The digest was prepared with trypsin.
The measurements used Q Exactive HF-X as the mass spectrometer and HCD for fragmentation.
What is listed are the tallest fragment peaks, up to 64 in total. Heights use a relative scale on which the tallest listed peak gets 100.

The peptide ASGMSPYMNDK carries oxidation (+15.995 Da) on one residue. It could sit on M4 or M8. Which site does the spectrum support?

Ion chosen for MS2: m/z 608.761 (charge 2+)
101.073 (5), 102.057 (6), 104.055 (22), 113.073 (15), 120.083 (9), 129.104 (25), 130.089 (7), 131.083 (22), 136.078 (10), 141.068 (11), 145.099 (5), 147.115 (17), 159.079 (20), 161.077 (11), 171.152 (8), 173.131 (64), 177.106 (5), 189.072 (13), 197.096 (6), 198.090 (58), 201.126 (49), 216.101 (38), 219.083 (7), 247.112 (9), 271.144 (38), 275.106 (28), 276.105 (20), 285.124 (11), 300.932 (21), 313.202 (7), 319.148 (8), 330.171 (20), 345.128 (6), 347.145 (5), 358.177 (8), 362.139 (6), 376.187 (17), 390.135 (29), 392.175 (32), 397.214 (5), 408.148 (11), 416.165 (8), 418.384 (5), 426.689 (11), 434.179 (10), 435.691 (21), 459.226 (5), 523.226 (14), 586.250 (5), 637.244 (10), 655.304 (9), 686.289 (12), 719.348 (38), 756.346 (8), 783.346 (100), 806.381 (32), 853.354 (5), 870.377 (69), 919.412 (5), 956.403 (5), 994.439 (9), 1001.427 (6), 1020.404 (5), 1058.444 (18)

The site of modification is M8; the peptide is ASGMSPYM(+15.99)NDK. A fit to y6^2+ at 392.175, y6 at 783.346 and y7 at 870.377 is obtained with M8 and not with M4.

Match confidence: 0.99
Labelled peaks:
imm. M: 104.055
y1-H2O: 129.104
y1-NH3: 130.089
a2: 131.083
imm. Y: 136.078
b2-H2O: 141.068
y1: 147.115
b2: 159.079
internal GM-CO: 161.077
internal GM: 189.072
b3-H2O: 198.090
b3: 216.101
internal MS: 219.083
internal SGM: 276.105
a4: 319.148
b4: 347.145
y3-H2O: 358.177
y3: 376.187
y6^2+: 392.175
b5-H2O: 416.165
y7-H2O^2+: 426.689
b5: 434.179
y7^2+: 435.691
y4-CH4SO: 459.226
y4: 523.226
y5: 686.289
y6-CH4SO: 719.348
y6: 783.346
y7-CH4SO: 806.381
y7-NH3: 853.354
y7: 870.377
y9-CH4SO: 994.439
y8: 1001.427
y9: 1058.444